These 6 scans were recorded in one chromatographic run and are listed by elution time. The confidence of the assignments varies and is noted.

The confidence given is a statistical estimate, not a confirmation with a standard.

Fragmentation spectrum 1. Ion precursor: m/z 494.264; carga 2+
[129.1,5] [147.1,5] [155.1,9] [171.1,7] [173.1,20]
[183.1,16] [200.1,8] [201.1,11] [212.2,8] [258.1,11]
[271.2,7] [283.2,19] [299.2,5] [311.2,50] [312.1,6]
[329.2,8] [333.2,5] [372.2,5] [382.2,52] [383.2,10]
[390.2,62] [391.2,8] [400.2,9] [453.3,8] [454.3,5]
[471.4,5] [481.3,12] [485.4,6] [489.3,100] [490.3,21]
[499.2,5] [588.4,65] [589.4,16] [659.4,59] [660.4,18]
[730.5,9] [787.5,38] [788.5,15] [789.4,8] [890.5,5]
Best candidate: EAGAAVVGTGR
Conf.: near certain, 99%
Other contenders: none
Assigned peaks:
| m/z | ion |
|---|---|
| 333.2 | y3 |
| 390.2 | y4 |
| 489.3 | y5 |
| 588.4 | y6 |
| 659.4 | y7 |
| 730.5 | y8 |
| 787.5 | y9 |
| 201.1 | b2 |
| 258.1 | b3 |
| 329.2 | b4 |
| 400.2 | b5 |
| 499.2 | b6 |
| 183.1 | b2-H2O |
| 311.2 | b4-H2O |
| 382.2 | b5-H2O |
| 481.3 | b6-H2O |
| 173.1 | a2 |
| 485.4 | prec-H2O++ |
| 383.2 | b5-H2O isotope |
| 391.2 | y4 isotope |
| 490.3 | y5 isotope |
| 589.4 | y6 isotope |
| 660.4 | y7 isotope |
| 788.5 | y9 isotope |

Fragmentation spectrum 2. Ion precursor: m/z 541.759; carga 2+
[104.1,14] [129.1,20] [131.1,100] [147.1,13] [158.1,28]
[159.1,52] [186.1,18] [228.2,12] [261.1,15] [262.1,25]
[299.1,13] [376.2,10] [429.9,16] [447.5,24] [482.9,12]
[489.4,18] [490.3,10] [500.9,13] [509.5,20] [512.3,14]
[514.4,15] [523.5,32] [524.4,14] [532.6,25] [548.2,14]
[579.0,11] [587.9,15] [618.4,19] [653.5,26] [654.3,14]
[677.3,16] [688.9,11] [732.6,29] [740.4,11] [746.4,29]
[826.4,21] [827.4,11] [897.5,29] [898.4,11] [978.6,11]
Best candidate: NAADYSTGVGK
Conf.: likely, 70%
Other contenders: none
Assigned peaks:
| m/z | ion |
|---|---|
| 147.1 | y1 |
| 548.2 | y6 |
| 826.4 | y8 |
| 897.5 | y9 |
| 186.1 | b2 |
| 129.1 | y1-H2O |
| 158.1 | a2 |
| 532.6 | prec-H2O++ |
| 827.4 | y8 isotope |
| 898.4 | y9 isotope |

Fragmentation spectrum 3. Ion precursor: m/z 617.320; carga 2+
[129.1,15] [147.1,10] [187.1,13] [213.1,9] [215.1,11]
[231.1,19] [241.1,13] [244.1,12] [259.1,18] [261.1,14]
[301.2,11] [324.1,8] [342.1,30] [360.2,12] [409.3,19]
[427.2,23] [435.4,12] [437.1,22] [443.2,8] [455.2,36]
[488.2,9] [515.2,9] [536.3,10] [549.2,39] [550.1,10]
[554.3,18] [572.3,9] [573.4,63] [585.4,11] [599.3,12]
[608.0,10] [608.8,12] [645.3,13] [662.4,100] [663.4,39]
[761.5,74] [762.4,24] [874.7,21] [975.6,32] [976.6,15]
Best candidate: EQ[Deamidated]TLVLNSSNK
Conf.: near certain, 98%
Other contenders: none
Assigned peaks:
| m/z | ion |
|---|---|
| 147.1 | y1 |
| 261.1 | y2 |
| 435.4 | y4 |
| 549.2 | y5 |
| 662.4 | y6 |
| 761.5 | y7 |
| 874.7 | y8 |
| 975.6 | y9 |
| 488.2 | y9++ |
| 259.1 | b2 |
| 360.2 | b3 |
| 572.3 | b5 |
| 129.1 | y1-H2O |
| 244.1 | y2-NH3 |
| 645.3 | y6-NH3 |
| 241.1 | b2-H2O |
| 342.1 | b3-H2O |
| 455.2 | b4-H2O |
| 554.3 | b5-H2O |
| 231.1 | a2 |
| 550.1 | y5 isotope |
| 663.4 | y6 isotope |
| 762.4 | y7 isotope |
| 976.6 | y9 isotope |

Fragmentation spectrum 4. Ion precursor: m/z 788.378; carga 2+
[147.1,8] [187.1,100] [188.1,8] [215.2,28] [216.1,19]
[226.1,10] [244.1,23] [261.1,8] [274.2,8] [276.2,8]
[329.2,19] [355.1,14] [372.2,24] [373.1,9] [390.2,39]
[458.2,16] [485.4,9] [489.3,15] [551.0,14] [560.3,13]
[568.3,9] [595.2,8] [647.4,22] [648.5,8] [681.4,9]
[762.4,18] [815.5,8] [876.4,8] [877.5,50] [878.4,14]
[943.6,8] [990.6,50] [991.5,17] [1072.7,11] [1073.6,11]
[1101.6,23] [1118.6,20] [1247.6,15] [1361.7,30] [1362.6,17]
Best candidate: TINEQLN[Deamidated]DSAVNEK
Conf.: near certain, 98%
Other contenders: none
Assigned peaks:
| m/z | ion |
|---|---|
| 147.1 | y1 |
| 276.2 | y2 |
| 390.2 | y3 |
| 489.3 | y4 |
| 560.3 | y5 |
| 647.4 | y6 |
| 762.4 | y7 |
| 877.5 | y8 |
| 990.6 | y9 |
| 1118.6 | y10 |
| 1247.6 | y11 |
| 1361.7 | y12 |
| 215.2 | b2 |
| 329.2 | b3 |
| 458.2 | b4 |
| 372.2 | y3-H2O |
| 1101.6 | y10-NH3 |
| 551.0 | y10-H2O++ |
| 568.3 | b5-H2O |
| 681.4 | b6-H2O |
| 187.1 | a2 |
| 648.5 | y6 isotope |
| 878.4 | y8 isotope |
| 991.5 | y9 isotope |
| 1362.6 | y12 isotope |

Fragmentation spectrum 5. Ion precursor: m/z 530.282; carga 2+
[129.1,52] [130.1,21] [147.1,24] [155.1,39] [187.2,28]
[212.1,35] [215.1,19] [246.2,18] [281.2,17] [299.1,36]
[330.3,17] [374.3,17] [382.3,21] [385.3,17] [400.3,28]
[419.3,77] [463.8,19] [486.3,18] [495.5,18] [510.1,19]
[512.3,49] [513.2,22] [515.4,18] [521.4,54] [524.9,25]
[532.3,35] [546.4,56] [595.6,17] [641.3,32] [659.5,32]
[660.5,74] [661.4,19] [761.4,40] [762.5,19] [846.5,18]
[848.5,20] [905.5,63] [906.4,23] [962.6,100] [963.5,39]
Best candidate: PGGSTGAIPFR
Conf.: near certain, 99%
Other contenders: none
Assigned peaks:
| m/z | ion |
|---|---|
| 419.3 | y3 |
| 532.3 | y4 |
| 660.5 | y6 |
| 761.4 | y7 |
| 848.5 | y8 |
| 905.5 | y9 |
| 962.6 | y10 |
| 155.1 | b2 |
| 212.1 | b3 |
| 299.1 | b4 |
| 400.3 | b5 |
| 641.3 | b8 |
| 515.4 | y4-NH3 |
| 281.2 | b4-H2O |
| 382.3 | b5-H2O |
| 521.4 | prec-H2O++ |
| 661.4 | y6 isotope |
| 762.5 | y7 isotope |
| 906.4 | y9 isotope |
| 963.5 | y10 isotope |

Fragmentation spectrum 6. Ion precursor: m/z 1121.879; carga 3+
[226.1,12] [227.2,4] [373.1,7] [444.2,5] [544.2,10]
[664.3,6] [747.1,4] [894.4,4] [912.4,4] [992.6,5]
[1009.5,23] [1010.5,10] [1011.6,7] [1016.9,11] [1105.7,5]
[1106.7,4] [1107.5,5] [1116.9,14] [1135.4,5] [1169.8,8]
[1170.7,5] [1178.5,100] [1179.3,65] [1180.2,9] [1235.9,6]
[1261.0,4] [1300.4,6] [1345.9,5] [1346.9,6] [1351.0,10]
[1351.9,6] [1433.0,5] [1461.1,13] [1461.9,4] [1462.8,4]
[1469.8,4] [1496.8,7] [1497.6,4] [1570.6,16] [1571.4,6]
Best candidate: YIPAPFYAFDEVDM[Oxidation]NLDGSNVVRIAEMIR at M+2
Conf.: long shot, 15%
Other contenders: YIPAPFYAFDEVDMNLDGSNVVRIAEM[Oxidation]IR at M+2, long shot, 15%
Assigned peaks, taking the likeliest candidate:
| m/z | ion |
|---|---|
| 544.2 | y9++ |
| 1009.5 | b17++ |

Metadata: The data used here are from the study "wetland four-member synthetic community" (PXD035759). A four-species synthetic wetland community (cellulolytic fermenter, sulfate reducer, hydrogenotrophic and acetoclastic methanogens) was grown on cellulose for 7 days, with or without daily sulfate addition, to study cross-feeding and the response to sulfate intrusion. Cell pellets lysed in SDS/DTT buffer at 60 °C, TCA/acetone precipitation, filter-aided sample preparation with Trypsin/LysC digestion; 2D-LC-MS/MS, label-free, on an Orbitrap instrument. Sample details: organism: Ruminiclostridium cellulolyticum + Desulfovibrio vulgaris + Methanospirillum hungatei + Methanosaeta concilii; strain: H10 + Hildenborough + JF-1 + GP6; material: cells (quad-culture cell pellet); medium: modified VM medium with 10 g/L cellulose. Protease for the digest: trypsin. Fragmentation was carried out by HCD, with LTQ Orbitrap Elite as the instrument. Expect fragment mass errors of up to 0.5 m/z.